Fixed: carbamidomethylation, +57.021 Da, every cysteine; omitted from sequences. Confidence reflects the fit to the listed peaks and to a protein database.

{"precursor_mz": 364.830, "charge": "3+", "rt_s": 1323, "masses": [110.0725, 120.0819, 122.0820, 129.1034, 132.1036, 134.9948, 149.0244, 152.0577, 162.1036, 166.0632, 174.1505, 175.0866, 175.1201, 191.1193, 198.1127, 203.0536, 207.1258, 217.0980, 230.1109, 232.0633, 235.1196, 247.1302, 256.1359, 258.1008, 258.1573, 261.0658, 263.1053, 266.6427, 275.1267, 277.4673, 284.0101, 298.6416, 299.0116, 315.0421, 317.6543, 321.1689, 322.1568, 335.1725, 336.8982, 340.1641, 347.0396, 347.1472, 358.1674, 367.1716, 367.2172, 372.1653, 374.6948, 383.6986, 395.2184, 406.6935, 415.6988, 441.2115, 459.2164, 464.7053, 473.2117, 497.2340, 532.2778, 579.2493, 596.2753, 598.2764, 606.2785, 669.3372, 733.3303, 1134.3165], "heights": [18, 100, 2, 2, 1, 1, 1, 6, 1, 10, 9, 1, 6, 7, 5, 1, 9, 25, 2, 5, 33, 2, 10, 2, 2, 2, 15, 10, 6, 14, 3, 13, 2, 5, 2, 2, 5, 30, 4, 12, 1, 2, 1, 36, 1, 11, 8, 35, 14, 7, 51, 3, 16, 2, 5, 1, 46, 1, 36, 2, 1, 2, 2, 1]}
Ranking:
* FDPHHHM[+15.9949]R	0.90
Monoisotopic mass: 1091.4719 Da
Intensity explained: 77%
Protein's organism: Homo sapiens
Precursor neutral mass: 1091.468 Da
Order taken from the database: none
Marked peaks:
immonium H	110.07
immonium F	120.08
y1	175.12
y3-64^2+	198.11
int(PH-28)	207.13
y3^2+	230.11
int(PH)	235.12
int(HH-28)	247.13
y2-64	258.16
b2	263.11
y4-64^2+	266.64
int(HH)	275.13
y6^3+	277.47
y4^2+	298.64
y2	322.16
y5-64^2+	335.17
y5^2+	367.17
y6-64^2+	383.70
y3-64	395.22
y6^2+	415.70
y7-64^2+	441.21
y3	459.22
y7^2+	473.21
y4-64	532.28
y4-17	579.25
y4	596.28
y5-64	669.34
y5	733.33

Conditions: The material is from Homo sapiens. Acquired with HCD fragmentation.